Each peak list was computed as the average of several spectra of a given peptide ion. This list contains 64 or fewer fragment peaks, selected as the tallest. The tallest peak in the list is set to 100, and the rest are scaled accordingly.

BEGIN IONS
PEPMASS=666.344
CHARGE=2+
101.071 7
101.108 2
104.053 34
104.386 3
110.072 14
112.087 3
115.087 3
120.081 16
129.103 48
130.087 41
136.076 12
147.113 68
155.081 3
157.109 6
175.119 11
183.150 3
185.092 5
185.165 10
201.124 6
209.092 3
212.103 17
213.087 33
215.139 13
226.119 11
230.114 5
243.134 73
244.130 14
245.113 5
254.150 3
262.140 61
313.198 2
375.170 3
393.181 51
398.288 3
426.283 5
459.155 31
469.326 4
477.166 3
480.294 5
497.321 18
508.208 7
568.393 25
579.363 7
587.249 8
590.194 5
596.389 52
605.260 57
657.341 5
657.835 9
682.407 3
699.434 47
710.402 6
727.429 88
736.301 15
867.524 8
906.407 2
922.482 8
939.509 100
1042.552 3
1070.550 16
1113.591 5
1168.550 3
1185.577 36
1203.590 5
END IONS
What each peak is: {"101.108": "immonium K", "104.053": "immonium M", "112.087": "immonium R-NH3", "129.103": "y1-H2O", "130.087": "y1-NH3", "147.113": "y1", "185.092": "int. PD-CO", "213.087": "int. PD", "244.130": "y2-H2O", "245.113": "y2-NH3", "262.140": "y2", "313.198": "b3", "375.170": "y3-H2O", "393.181": "y3", "398.288": "a4", "426.283": "b4", "459.155": "int. PDMD", "469.326": "a5", "480.294": "b5-NH3", "497.321": "b5", "508.208": "y4", "568.393": "a6", "579.363": "b6-NH3", "587.249": "y5-H2O", "596.389": "b6", "605.260": "y5", "657.341": "p-H2O²⁺", "657.835": "p-NH3²⁺", "699.434": "a7", "710.402": "b7-NH3", "727.429": "b7", "736.301": "y6", "906.407": "y8", "922.482": "b9-NH3", "939.509": "b9", "1042.552": "a10", "1070.550": "b10", "1168.550": "b11-NH3", "1185.577": "b11"}
Possible identities:
#1 RGVLAVMPDMDK	0.99
Modifications: none
Protein: Polyribonucleotide nucleotidyltransferase (pnp, P05055)
Residues: 409-420
Taxon: Escherichia coli

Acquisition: Source species: Escherichia coli. Fragmented using HCD.